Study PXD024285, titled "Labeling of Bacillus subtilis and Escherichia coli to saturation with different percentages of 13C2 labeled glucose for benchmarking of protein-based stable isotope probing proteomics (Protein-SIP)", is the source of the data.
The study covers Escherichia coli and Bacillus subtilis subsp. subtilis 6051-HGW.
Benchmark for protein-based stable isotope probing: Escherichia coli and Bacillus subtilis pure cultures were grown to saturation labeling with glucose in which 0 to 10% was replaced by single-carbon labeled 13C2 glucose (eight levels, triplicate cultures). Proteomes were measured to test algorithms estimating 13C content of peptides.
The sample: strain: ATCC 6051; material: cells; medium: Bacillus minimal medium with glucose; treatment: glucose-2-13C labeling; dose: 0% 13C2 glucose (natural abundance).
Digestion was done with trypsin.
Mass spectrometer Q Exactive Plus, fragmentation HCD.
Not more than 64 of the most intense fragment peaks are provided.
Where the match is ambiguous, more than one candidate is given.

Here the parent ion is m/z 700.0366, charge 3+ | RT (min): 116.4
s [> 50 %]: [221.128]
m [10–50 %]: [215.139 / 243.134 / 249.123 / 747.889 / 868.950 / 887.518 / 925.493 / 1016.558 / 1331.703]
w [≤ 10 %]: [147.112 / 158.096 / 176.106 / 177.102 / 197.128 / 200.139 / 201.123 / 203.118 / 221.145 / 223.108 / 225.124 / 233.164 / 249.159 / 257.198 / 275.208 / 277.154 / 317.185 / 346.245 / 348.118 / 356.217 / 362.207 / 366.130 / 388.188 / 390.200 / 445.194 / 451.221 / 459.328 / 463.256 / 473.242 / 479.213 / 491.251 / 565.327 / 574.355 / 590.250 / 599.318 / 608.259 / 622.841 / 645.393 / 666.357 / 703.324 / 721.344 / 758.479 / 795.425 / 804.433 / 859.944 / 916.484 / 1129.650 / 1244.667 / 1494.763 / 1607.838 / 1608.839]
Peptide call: TFIEIYSDLEELADIAKK
Conf.: firm, 99%
Elemental formula: C96H152N20O32; Calculated monoisotopic mass: 2097.0882 Da; Error: -0.1 ppm; Intensity explained: 91%; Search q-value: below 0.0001; From protein: Regulatory protein DegR (degR, P68731); Residues: 13-30; Taxon: Bacillus subtilis; Neutral mass: 2097.088 Da; Stretches of unproven order: T1-F2
Fragment ions: [(147.112, "y1"), (275.208, "y2"), (346.245, "y3"), (459.328, "y4"), (574.355, "y5"), (645.393, "y6"), (758.479, "y7"), (887.518, "y8"), (1016.558, "y9"), (1129.650, "y10"), (565.327, "y10++"), (1244.667, "y11"), (622.841, "y11++"), (1331.703, "y12"), (666.357, "y12++"), (1494.763, "y13"), (747.889, "y13++"), (1607.838, "y14"), (804.433, "y14++"), (868.950, "y15++"), (925.493, "y16++"), (249.123, "b2"), (362.207, "b3"), (491.251, "b4"), (257.198, "y2-H2O"), (795.425, "y14-H2O++"), (859.944, "y15-H2O++"), (916.484, "y16-H2O++"), (473.242, "b4-H2O"), (221.128, "a2"), (463.256, "a4"), (200.139, "int(AK)"), (215.139, "int(IE-CO)"), (225.124, "int(IE-H2O)"), (243.134, "int(IE)"), (249.159, "int(IY-CO)"), (277.154, "int(IY)"), (348.118, "int(YSD-H2O)"), (356.217, "int(IEI)"), (366.130, "int(YSD)"), (390.200, "int(FIE)"), (445.194, "int(SDLE)"), (479.213, "int(IYSD)"), (1608.839, "y14 iso1")]